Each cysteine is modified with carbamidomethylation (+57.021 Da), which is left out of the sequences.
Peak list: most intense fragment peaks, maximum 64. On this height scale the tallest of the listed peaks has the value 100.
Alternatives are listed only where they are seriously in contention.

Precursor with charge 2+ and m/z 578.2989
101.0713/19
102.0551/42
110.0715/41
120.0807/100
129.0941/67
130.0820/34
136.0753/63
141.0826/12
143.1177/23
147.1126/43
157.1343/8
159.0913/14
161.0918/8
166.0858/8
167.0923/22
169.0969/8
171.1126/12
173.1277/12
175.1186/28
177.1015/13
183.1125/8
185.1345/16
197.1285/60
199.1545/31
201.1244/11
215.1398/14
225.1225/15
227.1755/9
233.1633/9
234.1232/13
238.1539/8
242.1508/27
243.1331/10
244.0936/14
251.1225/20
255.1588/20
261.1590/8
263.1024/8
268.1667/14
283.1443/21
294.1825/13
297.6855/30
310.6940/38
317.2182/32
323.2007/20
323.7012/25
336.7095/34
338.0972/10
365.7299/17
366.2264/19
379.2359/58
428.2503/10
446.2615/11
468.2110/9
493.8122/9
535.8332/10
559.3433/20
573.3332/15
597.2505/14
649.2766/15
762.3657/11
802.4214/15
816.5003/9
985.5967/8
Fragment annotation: y1 = 147.1126, y3 = 317.2182, y4 = 446.2615, y5 = 559.3433, y7 = 802.4214, b2 = 225.1225, b4 = 468.2110, b5 = 597.2505, y4-H2O = 428.2503, a2 = 197.1285, imm Q = 101.0713, imm E = 102.0551
Possible identities:
  (pyro)-QLENELEGLK (very strong)
Modifications: cyclisation to pyroglutamate on the N-terminus
Elemental formula: C50H82N12O19
Calculated monoisotopic mass: 1154.5819 Da
Mass error: +1.1 ppm
Intensity explained: 21%
Bonds covered: 7 of 9
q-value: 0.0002
Protein: Serine/threonine-protein kinase MRCK alpha (CDC42BPA, Q5VT25)
Neutral mass: 1154.583 Da
Order not shown by the fragments: Q1-L2, G8-L9

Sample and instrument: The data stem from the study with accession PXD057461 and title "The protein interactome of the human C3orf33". The specimen is from Homo sapiens. Experimental condition: strain: U2OS; material: cells; genotype: stable expression of 3xFlag-tagged C3orf33; treatment: anti-Flag affinity purification; medium: DMEM high glucose with 10% FBS; extract: anti-Flag bead eluate (3xFlag peptide competition). Digested with trypsin. Data acquired on Q Exactive.